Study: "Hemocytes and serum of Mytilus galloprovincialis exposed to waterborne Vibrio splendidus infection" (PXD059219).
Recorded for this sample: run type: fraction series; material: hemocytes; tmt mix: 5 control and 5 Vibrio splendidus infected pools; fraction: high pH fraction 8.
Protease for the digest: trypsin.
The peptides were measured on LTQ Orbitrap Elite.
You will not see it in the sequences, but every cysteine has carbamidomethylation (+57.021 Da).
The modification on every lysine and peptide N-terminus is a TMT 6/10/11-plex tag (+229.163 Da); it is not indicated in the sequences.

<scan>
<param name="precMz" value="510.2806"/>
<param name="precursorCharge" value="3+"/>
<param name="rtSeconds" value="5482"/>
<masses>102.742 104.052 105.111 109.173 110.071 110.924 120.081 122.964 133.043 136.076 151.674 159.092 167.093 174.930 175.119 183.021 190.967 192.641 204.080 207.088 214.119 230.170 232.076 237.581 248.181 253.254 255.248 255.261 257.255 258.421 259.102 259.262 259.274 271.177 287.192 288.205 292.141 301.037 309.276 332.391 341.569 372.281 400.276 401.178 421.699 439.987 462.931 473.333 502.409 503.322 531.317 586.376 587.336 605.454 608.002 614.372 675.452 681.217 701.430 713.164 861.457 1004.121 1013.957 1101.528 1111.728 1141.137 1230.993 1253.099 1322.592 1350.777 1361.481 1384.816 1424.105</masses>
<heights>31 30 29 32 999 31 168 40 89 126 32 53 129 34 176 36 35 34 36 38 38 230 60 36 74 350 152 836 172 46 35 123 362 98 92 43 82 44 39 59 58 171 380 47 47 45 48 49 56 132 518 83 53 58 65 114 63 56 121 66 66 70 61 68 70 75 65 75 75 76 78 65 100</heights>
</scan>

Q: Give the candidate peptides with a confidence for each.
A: GLMHCAQTILR, probability 0.98

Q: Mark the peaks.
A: immonium M (104.052), immonium H (110.071), immonium C(cam) (133.043), y1 (175.119), intact tag (230.170), y2-NH3 (271.177), b1 (287.192), y2 (288.205), a2 (372.281), b2 (400.276), a3 (503.322), b3 (531.317), y6 (701.430), y7 (861.457)

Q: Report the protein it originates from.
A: dolichyl-diphosphooligosaccharide--protein glycotransferase (MGAL_10B040928, A0A8B6GD52), residues 1057 to 1067.

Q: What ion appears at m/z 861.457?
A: The peak at m/z 861.457 belongs to y7, i.e. the last 7 residues (CAQTILR), charge 1+.